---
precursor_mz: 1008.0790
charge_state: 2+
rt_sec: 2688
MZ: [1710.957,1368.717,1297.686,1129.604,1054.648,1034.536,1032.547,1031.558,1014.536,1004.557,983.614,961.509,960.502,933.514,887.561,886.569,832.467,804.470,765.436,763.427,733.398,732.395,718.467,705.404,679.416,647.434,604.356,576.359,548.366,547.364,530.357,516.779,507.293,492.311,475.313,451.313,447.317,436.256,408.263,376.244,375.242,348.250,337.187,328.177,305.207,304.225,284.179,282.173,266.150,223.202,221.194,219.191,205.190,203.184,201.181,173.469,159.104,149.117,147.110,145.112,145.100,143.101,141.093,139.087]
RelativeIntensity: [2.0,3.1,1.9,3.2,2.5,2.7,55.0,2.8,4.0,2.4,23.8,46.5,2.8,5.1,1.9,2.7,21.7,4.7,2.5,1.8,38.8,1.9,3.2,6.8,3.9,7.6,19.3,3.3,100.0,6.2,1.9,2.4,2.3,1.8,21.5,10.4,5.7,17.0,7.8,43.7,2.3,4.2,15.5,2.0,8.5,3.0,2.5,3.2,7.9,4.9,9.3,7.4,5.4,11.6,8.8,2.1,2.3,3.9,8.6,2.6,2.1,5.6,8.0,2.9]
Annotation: 451.313 -> y1 +K(itraq8); 548.366 -> y2 +P; 647.434 -> y3 +V; 718.467 -> y4 +A; 886.569 -> y6 +PA; 983.614 -> y7 +P; 492.311 -> y7++; 1054.648 -> y8 +A; 376.244 -> b1 +(itraq8)-A; 475.313 -> b2 +V; 604.356 -> b3 +E; 733.398 -> b4 +E; 832.467 -> b5 +V; 961.509 -> b6 +E; 1032.547 -> b7 +A; 1129.604 -> b8 +P; 1297.686 -> b10 +PA; 1368.717 -> b11 +A; 530.357 -> y2-H2O; 1014.536 -> b7-H2O; 348.250 -> a1; 447.317 -> a2; 576.359 -> a3; 705.404 -> a4; 804.470 -> a5; 933.514 -> a6; 266.150 -> internal APP; 337.187 -> internal APPA; 436.256 -> internal PPAAV
Possible identities:
- (itraq8)-AVEEVEAPPAAVPK(itraq8)	99%
Modifications: an iTRAQ 8-plex tag on the N-terminus and an iTRAQ 8-plex tag on K14
Elemental formula: C77[13C]14H151N21[15N]2O27
Calculated mass: 2014.1560 Da
Explained intensity: 76%
Backbone bonds with an ion: 12 of 13
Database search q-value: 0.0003

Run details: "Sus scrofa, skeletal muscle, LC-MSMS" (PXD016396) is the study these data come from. This sample is of Sus scrofa domesticus origin. Experimental condition: run type: fraction series; strain: Duroc x Landrace x Large White crossbred; material: longissimus dorsi skeletal muscle; multiplexed diets: control (1.31% lysine), lysine deficiency (0.83% lysine), lysine rescue, pooled reference; fraction: 8. Proteins were digested with trypsin. Fragmentation was carried out by HCD, with Orbitrap Fusion as the instrument.